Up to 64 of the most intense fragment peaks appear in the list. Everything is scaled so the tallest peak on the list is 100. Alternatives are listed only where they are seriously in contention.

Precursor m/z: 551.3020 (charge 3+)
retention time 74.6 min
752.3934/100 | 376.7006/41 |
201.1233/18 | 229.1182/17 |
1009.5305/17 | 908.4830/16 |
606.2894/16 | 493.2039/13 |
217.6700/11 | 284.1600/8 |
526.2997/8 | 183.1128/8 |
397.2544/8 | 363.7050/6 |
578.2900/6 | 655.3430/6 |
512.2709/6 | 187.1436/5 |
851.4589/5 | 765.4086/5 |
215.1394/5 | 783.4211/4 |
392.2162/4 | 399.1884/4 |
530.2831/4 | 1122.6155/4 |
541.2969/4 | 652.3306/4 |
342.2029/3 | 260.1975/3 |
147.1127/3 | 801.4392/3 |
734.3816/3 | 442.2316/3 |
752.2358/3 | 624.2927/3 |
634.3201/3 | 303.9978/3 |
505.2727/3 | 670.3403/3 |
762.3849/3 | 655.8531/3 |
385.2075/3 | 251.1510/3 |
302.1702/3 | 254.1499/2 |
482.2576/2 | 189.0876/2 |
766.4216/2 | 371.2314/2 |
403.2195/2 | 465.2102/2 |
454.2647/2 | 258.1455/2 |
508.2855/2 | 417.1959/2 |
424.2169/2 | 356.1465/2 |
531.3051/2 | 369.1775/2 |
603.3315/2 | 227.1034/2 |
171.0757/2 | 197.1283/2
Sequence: LDISTLTGVPEEHIK
Est. probability: 0.99
Modifications: none
Calculated monoisotopic mass: 1650.8829 Da
Error: +0.8 ppm
Cleavages seen: 12 of 14
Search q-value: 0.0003
Measured neutral mass: 1650.884 Da
Residues whose order the peaks leave open: L1-D2, S4-T5
What each peak is: y1+ (147.1127), y2+ (260.1975), y3+ (397.2544), y4+ (526.2997), y5+ (655.3430), y6+ (752.3934), y6++ (376.7006), y7+ (851.4589), y8+ (908.4830), y9+ (1009.5305), y9++ (505.2727), y10+ (1122.6155), y12++ (655.8531), b2+ (229.1182), b3+ (342.2029), b5+ (530.2831), b8+ (801.4392), y4-H2O+ (508.2855), y6-H2O+ (734.3816), y11-H2O++ (603.3315), b5-H2O+ (512.2709), b8-H2O+ (783.4211), a2+ (201.1233), int(ST-H2O) (171.0757), int(TL-CO) (187.1436), int(ST) (189.0876), int(VP) (197.1283), int(TL) (215.1394), int(PE) (227.1034), int(HI) (251.1510), int(GVP) (254.1499), int(TGV) (258.1455), int(IST-H2O) (284.1600), int(IST) (302.1702), int(PEE) (356.1465), int(LTGV) (371.2314), int(STLT) (403.2195), int(DIST) (417.1959), int(PEEH) (493.2039), int(PEEHI) (606.2894)

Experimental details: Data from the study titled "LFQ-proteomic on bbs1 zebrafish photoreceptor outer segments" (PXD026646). The sample is from Danio rerio. The sample: material: photoreceptor outer segments (retina); genotype: wild type sibling; time: adult, 5 months; extract: sucrose gradient enriched outer segments. The digesting enzyme was trypsin. Spectra were recorded on Q Exactive HF using HCD fragmentation.